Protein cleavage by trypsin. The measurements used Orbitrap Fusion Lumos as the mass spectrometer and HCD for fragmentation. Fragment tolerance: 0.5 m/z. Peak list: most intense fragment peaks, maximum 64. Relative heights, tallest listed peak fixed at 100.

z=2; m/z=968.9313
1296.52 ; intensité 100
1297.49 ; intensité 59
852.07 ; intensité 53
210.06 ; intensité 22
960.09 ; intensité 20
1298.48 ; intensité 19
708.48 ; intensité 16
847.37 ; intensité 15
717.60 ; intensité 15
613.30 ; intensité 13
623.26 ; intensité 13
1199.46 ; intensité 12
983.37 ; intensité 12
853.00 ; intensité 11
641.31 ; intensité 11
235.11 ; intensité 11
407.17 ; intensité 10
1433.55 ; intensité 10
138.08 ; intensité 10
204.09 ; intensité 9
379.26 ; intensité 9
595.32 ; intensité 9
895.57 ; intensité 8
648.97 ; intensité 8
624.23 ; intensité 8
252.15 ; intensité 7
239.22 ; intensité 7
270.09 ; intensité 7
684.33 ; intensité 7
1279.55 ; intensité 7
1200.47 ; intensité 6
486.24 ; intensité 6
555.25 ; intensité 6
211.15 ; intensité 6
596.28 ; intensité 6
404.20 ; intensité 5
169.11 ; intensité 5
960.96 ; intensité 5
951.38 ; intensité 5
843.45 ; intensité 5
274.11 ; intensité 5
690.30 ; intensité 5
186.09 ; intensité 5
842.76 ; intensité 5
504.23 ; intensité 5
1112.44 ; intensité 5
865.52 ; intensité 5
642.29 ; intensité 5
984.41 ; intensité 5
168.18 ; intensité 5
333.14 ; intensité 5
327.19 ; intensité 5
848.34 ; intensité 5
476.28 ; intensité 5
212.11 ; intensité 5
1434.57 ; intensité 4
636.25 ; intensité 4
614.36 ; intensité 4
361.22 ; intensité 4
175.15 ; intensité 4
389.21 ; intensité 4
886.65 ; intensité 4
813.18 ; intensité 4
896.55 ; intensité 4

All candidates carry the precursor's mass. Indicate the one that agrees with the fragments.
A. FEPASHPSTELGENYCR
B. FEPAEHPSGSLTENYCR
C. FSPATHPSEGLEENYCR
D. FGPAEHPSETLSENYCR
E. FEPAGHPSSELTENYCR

C, namely FSPATHPSEGLEENYCR. Matches among the b and y ions: 6 for A, 6 for B, 16 for C, 6 for D and 5 for E.

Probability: 99%
Identified fragments:
175.15	y1
235.11	b2
476.28	a5
486.24	b5-H2O
504.23	b5
555.25	y4
613.30	a6
623.26	b6-H2O
641.31	b6
642.29	b6 13C
648.97	y11^2
684.33	y5
708.48	y12-H2O^2
717.60	y12^2
813.18	y6
852.07	y15^2
895.57	y16^2
960.09	precursor-H2O^2
983.37	y8
984.41	y8 13C
1112.44	y9
1199.46	y10
1200.47	y10 13C
1279.55	y11-NH3
1296.52	y11
1297.49	y11 13C
1433.55	y12
1434.57	y12 13C